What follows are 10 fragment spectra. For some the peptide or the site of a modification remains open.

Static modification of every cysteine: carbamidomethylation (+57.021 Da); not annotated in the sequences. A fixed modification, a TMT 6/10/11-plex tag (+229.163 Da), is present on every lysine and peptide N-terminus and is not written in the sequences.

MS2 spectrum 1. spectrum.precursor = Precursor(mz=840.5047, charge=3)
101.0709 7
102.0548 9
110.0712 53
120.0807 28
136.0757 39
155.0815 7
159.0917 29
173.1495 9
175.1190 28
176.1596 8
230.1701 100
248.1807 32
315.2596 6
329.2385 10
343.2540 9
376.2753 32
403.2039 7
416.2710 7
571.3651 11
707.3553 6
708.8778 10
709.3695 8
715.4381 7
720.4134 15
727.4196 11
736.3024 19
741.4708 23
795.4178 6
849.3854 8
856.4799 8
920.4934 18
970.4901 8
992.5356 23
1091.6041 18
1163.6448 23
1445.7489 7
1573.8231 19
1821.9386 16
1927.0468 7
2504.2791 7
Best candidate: no peptide assigned
Measured neutral mass: 2518.492 Da

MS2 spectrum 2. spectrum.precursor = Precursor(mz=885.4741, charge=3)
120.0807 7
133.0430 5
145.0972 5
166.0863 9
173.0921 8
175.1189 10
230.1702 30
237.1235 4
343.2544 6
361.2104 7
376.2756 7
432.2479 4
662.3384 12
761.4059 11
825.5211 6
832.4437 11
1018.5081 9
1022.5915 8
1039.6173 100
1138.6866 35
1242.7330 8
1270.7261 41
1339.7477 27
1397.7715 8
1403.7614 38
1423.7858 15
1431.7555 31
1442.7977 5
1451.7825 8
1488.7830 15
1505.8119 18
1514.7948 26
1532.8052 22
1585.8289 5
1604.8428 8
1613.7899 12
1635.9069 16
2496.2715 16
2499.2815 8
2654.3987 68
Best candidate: no peptide assigned
Measured neutral mass: 2653.400 Da

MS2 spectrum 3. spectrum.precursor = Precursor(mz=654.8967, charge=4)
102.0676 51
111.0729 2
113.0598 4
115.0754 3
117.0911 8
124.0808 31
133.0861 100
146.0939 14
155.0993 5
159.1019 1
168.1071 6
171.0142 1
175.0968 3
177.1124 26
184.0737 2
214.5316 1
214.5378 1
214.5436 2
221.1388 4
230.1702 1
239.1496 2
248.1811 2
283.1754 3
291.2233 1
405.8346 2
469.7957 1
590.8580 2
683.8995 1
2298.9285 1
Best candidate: not identified
Measured neutral mass: 2615.558 Da

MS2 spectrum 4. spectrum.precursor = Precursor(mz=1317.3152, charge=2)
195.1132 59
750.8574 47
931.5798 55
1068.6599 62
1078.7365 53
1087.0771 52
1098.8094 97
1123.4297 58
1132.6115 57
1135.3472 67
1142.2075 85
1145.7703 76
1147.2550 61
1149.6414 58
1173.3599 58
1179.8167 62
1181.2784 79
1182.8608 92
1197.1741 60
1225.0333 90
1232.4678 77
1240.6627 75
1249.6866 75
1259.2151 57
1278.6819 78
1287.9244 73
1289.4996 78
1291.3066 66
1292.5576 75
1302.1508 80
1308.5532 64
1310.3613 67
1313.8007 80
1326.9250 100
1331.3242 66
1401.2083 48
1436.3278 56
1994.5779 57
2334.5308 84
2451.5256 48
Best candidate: FRSVLVEATVKLDELVK
Estimated confidence: 60%
Measured neutral mass: 2632.616 Da
Peak annotations:
195.1132 59 = unknown
750.8574 47 = unknown
931.5798 55 = b6
1068.6599 62 = unknown
1078.7365 53 = unknown
1087.0771 52 = unknown
1098.8094 97 = unknown
1123.4297 58 = unknown
1132.6115 57 = unknown
1135.3472 67 = unknown
1142.2075 85 = unknown
1145.7703 76 = unknown
1147.2550 61 = unknown
1149.6414 58 = unknown
1173.3599 58 = unknown
1179.8167 62 = unknown
1181.2784 79 = unknown
1182.8608 92 = unknown
1197.1741 60 = unknown
1225.0333 90 = unknown
1232.4678 77 = unknown
1240.6627 75 = unknown
1249.6866 75 = unknown
1259.2151 57 = unknown
1278.6819 78 = unknown
1287.9244 73 = unknown
1289.4996 78 = unknown
1291.3066 66 = unknown
1292.5576 75 = unknown
1302.1508 80 = unknown
1308.5532 64 = unknown
1310.3613 67 = unknown
1313.8007 80 = b10-H2O
1326.9250 100 = unknown
1331.3242 66 = unknown
1401.2083 48 = unknown
1436.3278 56 = unknown
1994.5779 57 = unknown
2334.5308 84 = unknown
2451.5256 48 = unknown

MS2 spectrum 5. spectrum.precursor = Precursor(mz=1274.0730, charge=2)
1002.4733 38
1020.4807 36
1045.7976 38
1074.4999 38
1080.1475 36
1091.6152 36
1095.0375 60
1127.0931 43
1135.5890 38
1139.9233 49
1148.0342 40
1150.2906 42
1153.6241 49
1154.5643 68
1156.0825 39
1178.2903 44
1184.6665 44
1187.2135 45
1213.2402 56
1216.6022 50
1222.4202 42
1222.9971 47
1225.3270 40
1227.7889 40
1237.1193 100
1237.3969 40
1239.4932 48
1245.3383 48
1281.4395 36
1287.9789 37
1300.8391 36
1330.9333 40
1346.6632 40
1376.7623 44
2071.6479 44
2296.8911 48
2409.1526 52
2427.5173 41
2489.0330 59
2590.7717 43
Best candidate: no reliable match
Measured neutral mass: 2546.131 Da

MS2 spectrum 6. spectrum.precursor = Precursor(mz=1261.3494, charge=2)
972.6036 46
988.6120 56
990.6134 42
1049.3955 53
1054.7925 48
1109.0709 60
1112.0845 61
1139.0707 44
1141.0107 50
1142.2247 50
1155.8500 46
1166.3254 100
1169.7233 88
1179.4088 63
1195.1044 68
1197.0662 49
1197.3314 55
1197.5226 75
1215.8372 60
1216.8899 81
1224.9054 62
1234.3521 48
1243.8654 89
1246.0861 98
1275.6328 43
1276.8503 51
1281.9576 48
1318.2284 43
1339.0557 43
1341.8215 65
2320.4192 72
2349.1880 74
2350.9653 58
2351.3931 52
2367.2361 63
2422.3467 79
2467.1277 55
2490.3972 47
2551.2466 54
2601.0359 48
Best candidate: no confident match
Measured neutral mass: 2520.684 Da

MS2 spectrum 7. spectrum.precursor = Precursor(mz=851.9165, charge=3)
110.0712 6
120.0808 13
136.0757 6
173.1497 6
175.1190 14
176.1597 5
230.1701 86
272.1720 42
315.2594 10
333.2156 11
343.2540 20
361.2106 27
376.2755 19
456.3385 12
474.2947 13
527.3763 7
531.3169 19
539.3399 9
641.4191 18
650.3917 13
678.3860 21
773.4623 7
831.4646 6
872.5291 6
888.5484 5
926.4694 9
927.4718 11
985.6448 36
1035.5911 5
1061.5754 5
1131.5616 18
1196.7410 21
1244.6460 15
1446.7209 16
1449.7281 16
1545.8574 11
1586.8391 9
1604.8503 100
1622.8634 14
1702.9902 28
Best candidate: unassigned
Measured neutral mass: 2552.728 Da

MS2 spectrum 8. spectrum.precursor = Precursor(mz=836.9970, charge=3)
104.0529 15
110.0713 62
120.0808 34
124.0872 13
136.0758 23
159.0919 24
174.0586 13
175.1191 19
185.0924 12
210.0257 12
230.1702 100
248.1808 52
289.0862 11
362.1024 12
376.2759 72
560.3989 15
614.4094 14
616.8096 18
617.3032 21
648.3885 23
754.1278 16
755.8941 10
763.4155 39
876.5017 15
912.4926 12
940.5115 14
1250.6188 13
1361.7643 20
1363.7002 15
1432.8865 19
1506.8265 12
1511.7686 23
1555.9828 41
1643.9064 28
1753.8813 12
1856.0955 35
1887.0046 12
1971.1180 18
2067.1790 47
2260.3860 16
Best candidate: no peptide assigned
Measured neutral mass: 2507.969 Da

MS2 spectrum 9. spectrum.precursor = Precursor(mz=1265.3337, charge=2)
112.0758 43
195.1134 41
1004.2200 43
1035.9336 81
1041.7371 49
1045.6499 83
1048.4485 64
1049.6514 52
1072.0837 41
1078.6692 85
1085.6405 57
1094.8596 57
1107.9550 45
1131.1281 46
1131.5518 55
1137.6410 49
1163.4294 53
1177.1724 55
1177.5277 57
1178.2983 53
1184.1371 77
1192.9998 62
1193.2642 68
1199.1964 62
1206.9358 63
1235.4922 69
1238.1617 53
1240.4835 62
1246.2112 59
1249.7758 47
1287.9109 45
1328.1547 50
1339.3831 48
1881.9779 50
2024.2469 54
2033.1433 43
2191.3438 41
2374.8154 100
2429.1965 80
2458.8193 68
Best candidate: no confident match
Measured neutral mass: 2528.653 Da

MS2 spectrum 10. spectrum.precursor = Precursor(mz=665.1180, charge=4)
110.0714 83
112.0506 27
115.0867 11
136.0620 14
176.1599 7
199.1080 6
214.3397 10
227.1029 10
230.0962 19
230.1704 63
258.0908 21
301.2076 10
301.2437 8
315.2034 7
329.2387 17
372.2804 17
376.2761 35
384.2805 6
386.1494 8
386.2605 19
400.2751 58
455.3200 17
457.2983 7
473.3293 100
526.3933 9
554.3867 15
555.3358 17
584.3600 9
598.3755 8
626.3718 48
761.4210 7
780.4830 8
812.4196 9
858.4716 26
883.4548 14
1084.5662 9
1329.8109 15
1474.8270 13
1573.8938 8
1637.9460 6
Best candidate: unassigned
Measured neutral mass: 2656.443 Da

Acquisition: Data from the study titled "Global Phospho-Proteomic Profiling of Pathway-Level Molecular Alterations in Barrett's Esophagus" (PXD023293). Origin (species): Homo sapiens. Enzymatic digestion was performed using trypsin. Spectra were acquired on Q Exactive HF-X. The peak lists were processed by MaxQuant, which moves fragments of known charge to their 1+ m/z.